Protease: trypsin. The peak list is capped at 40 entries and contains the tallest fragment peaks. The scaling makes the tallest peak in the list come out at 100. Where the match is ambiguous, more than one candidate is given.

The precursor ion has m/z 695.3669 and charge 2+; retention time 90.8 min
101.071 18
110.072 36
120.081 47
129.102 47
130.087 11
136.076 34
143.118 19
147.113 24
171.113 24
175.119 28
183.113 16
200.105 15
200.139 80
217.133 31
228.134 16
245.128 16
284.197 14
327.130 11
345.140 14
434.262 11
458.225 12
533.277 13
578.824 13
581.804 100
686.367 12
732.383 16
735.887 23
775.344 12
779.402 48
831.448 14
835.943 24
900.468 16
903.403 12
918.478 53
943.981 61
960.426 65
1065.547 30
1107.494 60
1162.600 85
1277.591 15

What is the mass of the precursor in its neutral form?
(m/z − 1.00728) × 2 = 1388.719 Da.

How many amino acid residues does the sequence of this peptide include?
Residues: 11.

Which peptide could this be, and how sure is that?
NLPFSVENKWR
Assignment confidence: firm
Lower-ranked matches: none

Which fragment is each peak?
y9++ at 581.804, y9 at 1162.600, a2 at 200.139, y7 at 918.478, imm F at 120.081, PF-CO internal at 217.133, y8 at 1065.547, y1 at 175.119, y5 at 732.383, PF internal at 245.128, y7-H2O at 900.468, b2 at 228.134, y6 at 831.448, y8++ at 533.277, precursor-H2O++ at 686.367

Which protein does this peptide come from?
Cytochrome c oxidase subunit 7C, mitochondrial (Cox7c, P17665), residues 26 to 36.

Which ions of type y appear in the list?
y1, y5, y6, y7, y8 and y9.

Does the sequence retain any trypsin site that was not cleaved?
The chain stayed uncut after K9, which makes 1.